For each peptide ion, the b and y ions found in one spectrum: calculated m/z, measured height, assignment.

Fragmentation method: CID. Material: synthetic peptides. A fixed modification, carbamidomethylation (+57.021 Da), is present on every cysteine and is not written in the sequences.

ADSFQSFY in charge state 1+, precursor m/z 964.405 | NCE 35
	274.103 (1) b3
	329.150 (1) y2
	416.182 (1) y3
	421.172 (6) b4
	544.240 (9) y4
	549.230 (21) b5
	636.262 (24) b6
	691.309 (5) y5
	783.331 (100) b7

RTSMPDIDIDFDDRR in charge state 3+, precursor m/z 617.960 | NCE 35
	175.119 (1) y1
	223.627 (21) y3++
	281.141 (2) y4++
	331.220 (12) y2
	345.188 (2) b3
	354.675 (61) y5++
	412.188 (4) y6++
	446.247 (2) y3
	468.730 (100) y7++
	476.229 (8) b4
	526.244 (3) y8++
	561.274 (2) y4
	572.769 (1) b10++
	573.281 (10) b5
	582.786 (54) y9++
	688.308 (52) b6
	688.826 (19) y11++
	708.342 (2) y5
	797.862 (5) y13++
	801.392 (4) b7
	823.369 (1) y6
	839.380 (14) b14++
	848.386 (23) y14++
	916.419 (48) b8
	1029.503 (2) b9
	1144.530 (20) b10
	1406.626 (5) b12
	1521.653 (17) b13

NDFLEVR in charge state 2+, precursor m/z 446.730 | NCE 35
	175.119 (8) y1
	230.077 (43) b2
	274.187 (22) y2
	332.195 (6) y5++
	377.146 (61) b3
	389.708 (7) y6++
	403.230 (53) y3
	490.230 (20) b4
	516.314 (80) y4
	619.272 (8) b5
	663.382 (100) y5
	718.341 (5) b6
	778.409 (15) y6

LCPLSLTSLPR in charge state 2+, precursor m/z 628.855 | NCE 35
	272.172 (6) y2
	274.122 (25) b2
	385.256 (3) y3
	472.288 (5) y4
	484.259 (5) b4
	492.298 (22) y9++
	571.291 (3) b5
	572.313 (4) y10++
	573.336 (6) y5
	684.375 (3) b6
	686.420 (4) y6
	773.452 (6) y7
	785.423 (2) b7
	872.455 (2) b8
	983.588 (100) y9
	985.539 (8) b9

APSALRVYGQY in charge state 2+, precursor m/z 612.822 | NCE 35
	182.081 (2) y1
	256.129 (3) b3
	310.140 (8) y2
	327.166 (6) b4
	367.161 (22) y3
	429.745 (6) b8++
	440.250 (9) b5
	449.743 (2) y7++
	458.256 (4) b9++
	485.261 (2) y8++
	522.285 (100) b10++
	528.777 (7) y9++
	530.225 (23) y4
	577.304 (44) y10++
	596.352 (21) b6
	629.293 (4) y5
	695.420 (38) b7
	785.394 (14) y6
	858.483 (87) b8
	898.478 (14) y7
	915.505 (14) b9
	969.515 (8) y8
	1043.563 (17) b10
	1056.547 (18) y9

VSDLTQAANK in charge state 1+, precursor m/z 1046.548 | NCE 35
	332.193 (3) y3
	403.230 (44) y4
	415.219 (4) b4
	516.266 (5) b5
	531.289 (27) y5
	632.336 (38) y6
	644.325 (21) b6
	715.362 (48) b7
	745.420 (100) y7
	786.399 (53) b8
	860.447 (30) y8
	900.442 (33) b9
	947.479 (11) y9

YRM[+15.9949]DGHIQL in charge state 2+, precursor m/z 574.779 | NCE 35
	260.160 (7) y2
	373.245 (4) y3
	388.661 (11) b6++
	445.203 (19) b7++
	509.232 (100) b8++
	567.325 (5) y5
	582.234 (8) b4
	639.255 (2) b5
	776.314 (18) b6
	889.398 (31) b7

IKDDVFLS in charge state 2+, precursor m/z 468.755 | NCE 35
	219.134 (18) y2
	242.186 (8) b2
	357.213 (1) b3
	359.692 (7) b6++
	366.202 (20) y3
	412.213 (1) y7++
	416.234 (100) b7++
	571.309 (34) b5
	695.325 (9) y6
	718.377 (58) b6
	823.420 (6) y7
	831.461 (78) b7

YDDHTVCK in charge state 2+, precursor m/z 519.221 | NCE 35
	254.133 (1) y4++
	279.098 (16) b2
	307.143 (31) y2
	316.619 (1) b5++
	322.663 (10) y5++
	380.176 (100) y6++
	394.124 (16) b3
	406.212 (17) y3
	437.690 (36) y7++
	446.169 (5) b7++
	507.260 (43) y4
	531.183 (9) b4
	632.231 (9) b5
	644.318 (25) y5
	731.299 (20) b6
	759.345 (30) y6
	874.372 (17) y7
	891.330 (27) b7

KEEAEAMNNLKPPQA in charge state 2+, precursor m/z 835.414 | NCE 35
	315.166 (9) y3
	412.219 (82) y4
	540.314 (14) y5
	587.267 (3) b5
	653.398 (3) y6
	658.304 (4) b6
	678.335 (2) b12++
	726.861 (2) b13++
	767.441 (4) y7
	771.367 (4) y14++
	789.345 (8) b7
	790.891 (14) b14++
	881.484 (6) y8
	903.388 (3) b8
	1012.524 (6) y9
	1017.431 (3) b9
	1083.562 (8) y10
	1130.515 (24) b10
	1212.604 (3) y11
	1258.610 (100) b11
	1283.641 (7) y12
	1355.662 (3) b12
	1412.684 (3) y13
	1541.726 (1) y14

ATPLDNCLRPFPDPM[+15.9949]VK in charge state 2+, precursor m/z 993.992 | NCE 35
	383.229 (1) b4
	473.739 (1) y8++
	490.269 (37) y4
	521.261 (2) b9++
	569.787 (1) b10++
	608.331 (1) y10++
	643.322 (1) b11++
	688.347 (1) y11++
	691.848 (1) b12++
	702.349 (2) y6
	745.368 (11) y12++
	749.361 (2) b13++
	772.329 (1) b7
	797.888 (3) b14++
	802.882 (1) y13++
	859.424 (2) y14++
	871.405 (3) b15++
	885.413 (4) b8
	907.950 (20) y15++
	920.940 (9) b16++
	946.470 (8) y8
	958.474 (6) y16++
	1041.515 (8) b9
	1102.571 (3) y9
	1215.655 (2) y10
	1285.636 (5) b11
	1497.715 (100) b13
	1604.756 (1) y13

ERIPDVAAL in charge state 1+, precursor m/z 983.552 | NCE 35
	286.151 (5) b2
	399.235 (6) b3
	496.288 (2) b4
	585.324 (9) y6
	611.315 (100) b5
	698.408 (4) y7
	710.383 (12) b6
	781.420 (5) b7
	852.457 (28) b8
	854.509 (61) y8